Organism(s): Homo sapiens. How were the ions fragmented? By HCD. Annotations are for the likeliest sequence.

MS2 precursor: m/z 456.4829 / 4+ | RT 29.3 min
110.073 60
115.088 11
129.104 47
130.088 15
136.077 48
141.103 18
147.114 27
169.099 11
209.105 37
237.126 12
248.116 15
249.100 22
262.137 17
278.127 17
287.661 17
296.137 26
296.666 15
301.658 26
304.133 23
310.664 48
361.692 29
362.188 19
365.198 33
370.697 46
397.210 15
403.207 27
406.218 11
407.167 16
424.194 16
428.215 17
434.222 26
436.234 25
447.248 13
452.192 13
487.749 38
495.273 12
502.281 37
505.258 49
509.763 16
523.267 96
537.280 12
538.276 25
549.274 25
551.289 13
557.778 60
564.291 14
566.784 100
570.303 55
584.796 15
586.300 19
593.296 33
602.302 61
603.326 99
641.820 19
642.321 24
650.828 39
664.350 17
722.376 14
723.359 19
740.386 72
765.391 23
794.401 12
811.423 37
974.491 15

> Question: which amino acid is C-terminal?
Residue: asparagine (N).

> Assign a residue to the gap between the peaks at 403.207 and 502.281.
That is a gap of 99.074, so it matches valine (V) (residue mass 99.068).

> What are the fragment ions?
y3 = 403.21, y4 = 502.28, y5 = 603.33, y6 = 740.39, y6 2+ = 370.70, y7 = 811.42, y7 2+ = 406.22, y8 = 974.49, y8 2+ = 487.75, y9 2+ = 538.28, y10 2+ = 566.78, y11 2+ = 602.30, y12 2+ = 650.83, y12 3+ = 434.22, b3 = 365.20, b4 = 436.23, b5 = 523.27, b5 2+ = 262.14, b6 2+ = 310.66, b16 3+ = 564.29, y5-NH3 = 586.30, y6-H2O = 722.38, y6-NH3 = 723.36, y6-H2O 2+ = 361.69, y7-NH3 = 794.40, y7-H2O 2+ = 397.21, y10-H2O 2+ = 557.78, y11-H2O 2+ = 593.30, y12-H2O 2+ = 641.82, y12-NH3 2+ = 642.32, b5-H2O = 505.26, b6-H2O 2+ = 301.66, a5 = 495.27, int PA-CO = 141.10, int PA = 169.10, int HA = 209.11, int HAS-H2O = 278.13, int HAS = 296.14, Imm-H = 110.07, Imm-Y = 136.08

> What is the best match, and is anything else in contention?
1) VQHASPAGTYAHTVNRN 99%